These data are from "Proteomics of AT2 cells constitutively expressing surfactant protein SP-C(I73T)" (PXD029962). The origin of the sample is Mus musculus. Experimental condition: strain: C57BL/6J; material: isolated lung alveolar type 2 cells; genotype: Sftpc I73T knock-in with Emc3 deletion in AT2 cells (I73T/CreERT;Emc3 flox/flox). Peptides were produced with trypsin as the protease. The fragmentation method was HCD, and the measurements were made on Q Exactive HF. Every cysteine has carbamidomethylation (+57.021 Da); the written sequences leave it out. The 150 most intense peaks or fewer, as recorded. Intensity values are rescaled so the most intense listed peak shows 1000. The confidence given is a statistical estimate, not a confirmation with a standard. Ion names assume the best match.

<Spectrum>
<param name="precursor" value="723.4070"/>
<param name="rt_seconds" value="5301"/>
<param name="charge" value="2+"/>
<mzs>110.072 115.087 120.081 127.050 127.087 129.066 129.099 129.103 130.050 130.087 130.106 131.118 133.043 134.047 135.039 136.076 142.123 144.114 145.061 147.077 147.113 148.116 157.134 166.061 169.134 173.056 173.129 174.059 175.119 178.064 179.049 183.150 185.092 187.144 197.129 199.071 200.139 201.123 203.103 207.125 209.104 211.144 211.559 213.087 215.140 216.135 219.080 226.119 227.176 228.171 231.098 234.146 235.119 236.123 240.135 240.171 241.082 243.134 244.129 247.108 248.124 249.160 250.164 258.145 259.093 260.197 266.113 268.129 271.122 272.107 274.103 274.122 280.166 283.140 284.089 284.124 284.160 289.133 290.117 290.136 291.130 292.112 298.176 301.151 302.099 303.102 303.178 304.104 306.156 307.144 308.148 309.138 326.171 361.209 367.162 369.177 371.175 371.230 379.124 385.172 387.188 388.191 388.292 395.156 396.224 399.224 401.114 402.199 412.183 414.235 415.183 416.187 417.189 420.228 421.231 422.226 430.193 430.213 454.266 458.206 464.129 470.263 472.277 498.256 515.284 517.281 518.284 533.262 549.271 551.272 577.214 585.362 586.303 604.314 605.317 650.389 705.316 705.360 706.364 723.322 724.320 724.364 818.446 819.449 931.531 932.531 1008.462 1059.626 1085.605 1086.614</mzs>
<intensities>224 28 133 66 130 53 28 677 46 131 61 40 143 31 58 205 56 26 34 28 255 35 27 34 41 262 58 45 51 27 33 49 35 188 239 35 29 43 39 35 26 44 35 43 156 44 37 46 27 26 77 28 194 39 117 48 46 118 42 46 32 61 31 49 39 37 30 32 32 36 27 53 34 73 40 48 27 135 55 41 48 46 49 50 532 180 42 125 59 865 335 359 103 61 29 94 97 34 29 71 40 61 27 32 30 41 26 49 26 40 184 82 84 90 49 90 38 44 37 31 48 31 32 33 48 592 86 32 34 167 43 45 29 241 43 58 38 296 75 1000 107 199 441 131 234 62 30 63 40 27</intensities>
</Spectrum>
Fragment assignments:
a1	129.103
y1-NH3	130.087
a1 isotope	130.106
imm C(cam)	133.043
imm C(cam) isotope	134.047
y1	147.113
y1 isotope	148.116
b2-H2O	240.135
b2	258.145
internal-SPL-H2O	280.166
y2-H2O	289.133
y2-NH3	290.117
y2-H2O isotope	290.136
internal-SPL	298.176
y2	307.144
y2 isotope	308.148
b3-H2O	369.177
internal-PLC	371.175
b6++	371.230
b3	387.188
internal-LTSP	399.224
y3	420.228
y3 isotope	421.231
internal-SPLC	458.206
internal-TEKI	472.277
b4-NH3	498.256
b4	515.284
y4	517.281
y4 isotope	518.284
y5-H2O	586.303
y5	604.314
y5 isotope	605.317
y6	705.360
y6 isotope	706.364
y7	818.446
y7 isotope	819.449
y8	931.531
y8 isotope	932.531
y9	1059.626
Proposed peptides:
#1 [Carbamyl]-LTEKILTSPLCK | 0.85
Theoretical neutral mass: 1444.7960 Da; Intensity explained: 41%; Bonds covered: 10 of 11; Protein's organism: Mus musculus; Neutral mass: 1444.799 Da